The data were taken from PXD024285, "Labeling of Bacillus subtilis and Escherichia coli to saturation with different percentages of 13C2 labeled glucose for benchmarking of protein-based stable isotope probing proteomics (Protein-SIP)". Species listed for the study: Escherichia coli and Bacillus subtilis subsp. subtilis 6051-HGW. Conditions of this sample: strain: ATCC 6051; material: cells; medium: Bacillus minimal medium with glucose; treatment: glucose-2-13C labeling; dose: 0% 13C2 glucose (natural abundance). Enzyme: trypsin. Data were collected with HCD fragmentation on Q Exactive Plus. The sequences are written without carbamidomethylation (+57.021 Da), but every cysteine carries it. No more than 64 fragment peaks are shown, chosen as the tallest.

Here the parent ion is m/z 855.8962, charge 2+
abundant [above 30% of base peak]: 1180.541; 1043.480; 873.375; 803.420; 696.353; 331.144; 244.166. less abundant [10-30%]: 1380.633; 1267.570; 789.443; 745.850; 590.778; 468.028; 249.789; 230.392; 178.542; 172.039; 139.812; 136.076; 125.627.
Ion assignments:
ion	m/z
Y immonium	136.076
b_3+	331.144
y_10++	590.778
y_13-H2O++	745.850
y_7+	873.375
y_9+	1043.480
y_10+	1180.541
y_11+	1267.570
Proposed sequence: AMQLSHGIGYEEYGR
Probability correct: 0.90
Precursor mass error: -3.1 ppm; Protein match: Uncharacterized protein YuzK (yuzK, C0H3Q9); Protein positions: 4-18; Neutral mass: 1709.778 Da; Order not shown by the fragments: A1-Q3, G7-I8, G9-R15